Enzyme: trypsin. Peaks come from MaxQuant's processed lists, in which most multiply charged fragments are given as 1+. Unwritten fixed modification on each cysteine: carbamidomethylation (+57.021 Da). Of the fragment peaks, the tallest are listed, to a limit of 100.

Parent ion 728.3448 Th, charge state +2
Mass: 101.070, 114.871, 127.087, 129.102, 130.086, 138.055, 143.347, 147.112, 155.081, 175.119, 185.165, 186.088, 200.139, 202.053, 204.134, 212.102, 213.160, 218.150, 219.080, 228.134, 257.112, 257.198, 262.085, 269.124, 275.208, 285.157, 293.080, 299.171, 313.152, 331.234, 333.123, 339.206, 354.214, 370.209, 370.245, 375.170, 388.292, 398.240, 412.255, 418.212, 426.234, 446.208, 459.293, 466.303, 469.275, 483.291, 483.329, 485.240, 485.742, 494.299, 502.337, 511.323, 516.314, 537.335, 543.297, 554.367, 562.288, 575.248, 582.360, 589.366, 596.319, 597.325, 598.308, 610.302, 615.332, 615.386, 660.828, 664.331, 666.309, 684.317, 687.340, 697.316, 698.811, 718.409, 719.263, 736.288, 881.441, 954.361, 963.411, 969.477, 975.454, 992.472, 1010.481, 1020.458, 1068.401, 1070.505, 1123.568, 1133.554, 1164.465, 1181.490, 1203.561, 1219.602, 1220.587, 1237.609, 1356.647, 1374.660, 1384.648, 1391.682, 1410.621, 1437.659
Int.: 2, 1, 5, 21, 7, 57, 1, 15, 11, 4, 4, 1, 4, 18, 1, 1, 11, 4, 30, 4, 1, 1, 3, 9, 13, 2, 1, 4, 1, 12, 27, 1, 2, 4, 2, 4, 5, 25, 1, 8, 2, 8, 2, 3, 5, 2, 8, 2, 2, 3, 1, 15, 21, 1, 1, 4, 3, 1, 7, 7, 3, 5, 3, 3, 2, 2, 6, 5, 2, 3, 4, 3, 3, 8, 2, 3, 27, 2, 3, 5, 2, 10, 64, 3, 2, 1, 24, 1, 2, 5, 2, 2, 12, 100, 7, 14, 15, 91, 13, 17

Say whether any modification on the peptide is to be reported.
Yes, it bears oxidation on M2 and dioxidation on M6.

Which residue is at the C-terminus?
Lysine, symbol K.

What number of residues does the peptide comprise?
12 residues.

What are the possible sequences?
AM[Oxidation]NLEM[Dioxidation]ESNLKK, highly likely, 90%

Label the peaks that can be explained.
m/z 1237.609: y10
m/z 1010.481: y8
m/z 219.080: b2
m/z 881.441: y7
m/z 333.123: b3
m/z 1123.568: y9
m/z 129.102: y1-H2O
m/z 147.112: y1
m/z 1384.648: y11
m/z 275.208: y2
m/z 1220.587: y10-NH3
m/z 155.081: b2-CH4SO
m/z 992.472: y8-H2O
m/z 269.124: b3-CH4SO
m/z 418.212: a4
m/z 718.409: y6
m/z 446.208: b4
m/z 130.086: y1-NH3
m/z 589.366: y5
m/z 1181.490: b10
m/z 388.292: y3
m/z 200.139: internal NL-CO
m/z 228.134: internal NL
m/z 375.170: internal M[Oxidation]NL
m/z 684.317: y11-NH3^2
m/z 610.302: y10-H2O^2
m/z 562.288: y9^2
m/z 262.085: internal M[Oxidation]N
m/z 1164.465: b10-NH3
m/z 954.361: b8
m/z 1219.602: y10-H2O
m/z 1068.401: b9
m/z 293.080: internal EM[Dioxidation]
m/z 575.248: b5
m/z 502.337: y4
m/z 257.198: y2-H2O

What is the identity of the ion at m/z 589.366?
mz=589.366; ion=y5; description=the last 5 residues (SNLKK), charge 1+

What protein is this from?
ATP synthase subunit beta, chloroplastic (atpB, Q3C1J5, Nicotiana sylvestris), residues 487 to 498; the same sequence is also encoded elsewhere (other genes: 1).